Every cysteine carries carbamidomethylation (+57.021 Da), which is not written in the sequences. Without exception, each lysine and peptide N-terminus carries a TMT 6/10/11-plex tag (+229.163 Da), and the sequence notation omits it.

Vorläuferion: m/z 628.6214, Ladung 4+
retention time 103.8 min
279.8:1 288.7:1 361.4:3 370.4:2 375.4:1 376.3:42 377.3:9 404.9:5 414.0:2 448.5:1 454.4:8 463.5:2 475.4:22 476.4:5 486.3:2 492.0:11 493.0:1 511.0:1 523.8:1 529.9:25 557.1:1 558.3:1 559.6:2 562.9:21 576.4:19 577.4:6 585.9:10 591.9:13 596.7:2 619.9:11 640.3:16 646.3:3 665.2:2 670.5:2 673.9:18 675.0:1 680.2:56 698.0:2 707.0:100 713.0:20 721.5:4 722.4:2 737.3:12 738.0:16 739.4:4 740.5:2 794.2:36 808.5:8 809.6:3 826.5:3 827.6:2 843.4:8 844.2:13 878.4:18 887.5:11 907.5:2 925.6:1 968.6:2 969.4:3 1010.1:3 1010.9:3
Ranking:
1) TISNKDQDLIVSYTVK [almost certain]
PTMs: only the fixed ones | Elemental formula: C104[13C]12H194N23[15N]3O34 | Intensity explained: 33% | Protein match: Calnexin 1 (PAPYR_8154, A0ABQ8UFE8) | Position in protein: 122-137 | Taxon: Paratrimastix pyriformis | Observed mass: 2510.456 Da
Ions assigned:
mz,ion
376.3,y1
794.2,b10^2
475.4,y2
576.4,y3 or y8^2
737.3,b9^2
887.5,b12^2
377.3,y1 iso1
843.4,b11^2
808.5,y5-H2O
476.4,y2 iso1
721.5,y4-H2O
739.4,y4
826.5,y5
1010.1,b14-H2O^2
698.0,y10^2
907.5,y6-H2O
740.5,y4 iso1
827.6,y5 iso1
968.6,b13^2
414.0,y5^2
722.4,y4-H2O iso1

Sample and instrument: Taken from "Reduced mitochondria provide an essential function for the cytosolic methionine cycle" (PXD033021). Sample source (organism): Paratrimastix pyriformis. Experimental condition: material: cells; tmt channels: differential centrifugation subcellular fractions (LOPIT). The protease used was trypsin. Measured on Orbitrap Fusion (CID). Fragment tolerance: 0.5 m/z.